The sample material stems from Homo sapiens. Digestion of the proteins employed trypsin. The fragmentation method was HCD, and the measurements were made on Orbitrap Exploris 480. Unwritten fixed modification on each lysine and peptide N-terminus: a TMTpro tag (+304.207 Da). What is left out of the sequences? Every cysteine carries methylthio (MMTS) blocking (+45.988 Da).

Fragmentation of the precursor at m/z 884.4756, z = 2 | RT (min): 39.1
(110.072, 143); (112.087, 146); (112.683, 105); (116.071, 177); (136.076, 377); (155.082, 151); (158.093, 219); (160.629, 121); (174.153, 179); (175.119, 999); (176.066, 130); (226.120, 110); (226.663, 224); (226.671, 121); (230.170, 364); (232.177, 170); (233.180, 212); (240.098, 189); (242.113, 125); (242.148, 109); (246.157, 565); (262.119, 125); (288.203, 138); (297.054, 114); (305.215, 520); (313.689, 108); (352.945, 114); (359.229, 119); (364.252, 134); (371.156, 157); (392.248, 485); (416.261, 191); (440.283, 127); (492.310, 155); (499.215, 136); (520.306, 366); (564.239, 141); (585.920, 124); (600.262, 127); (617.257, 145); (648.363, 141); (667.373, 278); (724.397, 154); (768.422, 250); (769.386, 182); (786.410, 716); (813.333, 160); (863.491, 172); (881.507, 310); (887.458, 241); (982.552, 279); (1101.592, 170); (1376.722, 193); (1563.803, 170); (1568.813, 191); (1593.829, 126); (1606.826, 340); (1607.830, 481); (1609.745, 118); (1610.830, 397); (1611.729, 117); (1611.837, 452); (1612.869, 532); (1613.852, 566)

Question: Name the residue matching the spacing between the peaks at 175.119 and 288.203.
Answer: Here the gap is 113.084, a match for leucine or isoleucine (L/I) with its residue mass of 113.084.

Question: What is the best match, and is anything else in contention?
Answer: SQFTITPGSEQIR (0.99)

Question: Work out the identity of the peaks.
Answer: 112.09 -> immonium R-NH3, 158.09 -> y(1)-NH3+, 175.12 -> y(1)+, 242.11 -> internal-PGS, 288.20 -> y(2)+, 305.22 -> whole tag, 364.25 -> a(1)+, 371.16 -> internal-PGSE, 392.25 -> b(1)+, 416.26 -> y(3)+, 492.31 -> a(2)+, 499.22 -> internal-PGSEQ, 520.31 -> b(2)+, 667.37 -> b(3)+, 768.42 -> b(4)+, 769.39 -> y(7)-NH3+, 786.41 -> y(7)+, 863.49 -> b(5)-H2O+, 881.51 -> b(5)+, 887.46 -> y(8)+, 982.55 -> b(6)+, 1101.59 -> y(10)+, 1376.72 -> y(12)+, 1593.83 -> b(12)+

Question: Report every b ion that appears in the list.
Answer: b1, b2, b3, b4, b5, b6 and b12.